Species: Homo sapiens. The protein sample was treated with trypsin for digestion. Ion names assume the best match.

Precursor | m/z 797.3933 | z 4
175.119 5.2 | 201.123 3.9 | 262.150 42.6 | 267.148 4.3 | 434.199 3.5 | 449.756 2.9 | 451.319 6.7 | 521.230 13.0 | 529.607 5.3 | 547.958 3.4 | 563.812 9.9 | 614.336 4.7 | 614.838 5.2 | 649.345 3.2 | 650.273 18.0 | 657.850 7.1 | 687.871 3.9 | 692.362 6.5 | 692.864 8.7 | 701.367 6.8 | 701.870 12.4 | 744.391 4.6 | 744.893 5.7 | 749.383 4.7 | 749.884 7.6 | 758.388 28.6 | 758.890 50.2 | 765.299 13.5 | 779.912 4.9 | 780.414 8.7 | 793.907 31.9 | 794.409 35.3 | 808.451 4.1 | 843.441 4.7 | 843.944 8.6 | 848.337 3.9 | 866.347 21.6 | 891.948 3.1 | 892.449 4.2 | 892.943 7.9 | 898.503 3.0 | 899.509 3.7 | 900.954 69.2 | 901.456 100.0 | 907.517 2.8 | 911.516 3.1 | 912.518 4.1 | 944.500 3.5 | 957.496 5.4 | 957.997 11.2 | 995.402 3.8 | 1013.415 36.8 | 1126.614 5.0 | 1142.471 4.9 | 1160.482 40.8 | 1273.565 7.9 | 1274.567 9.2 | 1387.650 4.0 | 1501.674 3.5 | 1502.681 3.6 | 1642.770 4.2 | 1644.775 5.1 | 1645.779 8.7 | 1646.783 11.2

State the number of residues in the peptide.
26 residues long.

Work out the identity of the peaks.
175.119: y1, 262.150: y2, 434.199: y4, 521.230: y5, 650.273: y6, 765.299: y7, 866.347: y8, 1013.415: y9, 1160.482: y10, 1273.565: y11, 1501.674: y13, 898.503: b5, 449.756: b5^2+, 1126.614: b7, 563.812: b7^2+, 614.336: b8^2+, 657.850: b9^2+, 701.367: b10^2+, 758.388: b11^2+, 793.907: b12^2+, 843.441: b13^2+, 900.954: b14^2+, 957.496: b15^2+, 848.337: y8-H2O, 995.402: y9-H2O, 1142.471: y10-H2O, 692.362: b10-H2O^2+, 749.383: b11-H2O^2+, 891.948: b14-H2O^2+, 892.449: b14-NH3^2+, 614.838: b8^2+ iso1, 692.864: b10-H2O^2+ iso1, 749.884: b11-H2O^2+ iso1, 758.890: b11^2+ iso1, 794.409: b12^2+ iso1, 843.944: b13^2+ iso1, 892.943: b14-NH3^2+ iso1, 901.456: b14^2+ iso1, 957.997: b15^2+ iso1, 1274.567: y11 iso1, 1502.681: y13 iso1

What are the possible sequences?
- (tmtpro)-QRPPDLDTSSNAVDLLFFTDESGDSR - confident, 99%

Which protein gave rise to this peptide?
Complement C1r subcomponent (C1R, P00736), residues 271 to 296.

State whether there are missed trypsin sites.
Missed sites: 0.

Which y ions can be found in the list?
y1, y2, y4, y5, y6, y7, y8, y9, y10, y11 and y13.

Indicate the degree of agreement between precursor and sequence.
+0.1 ppm, based on a calculated m/z of 797.3932.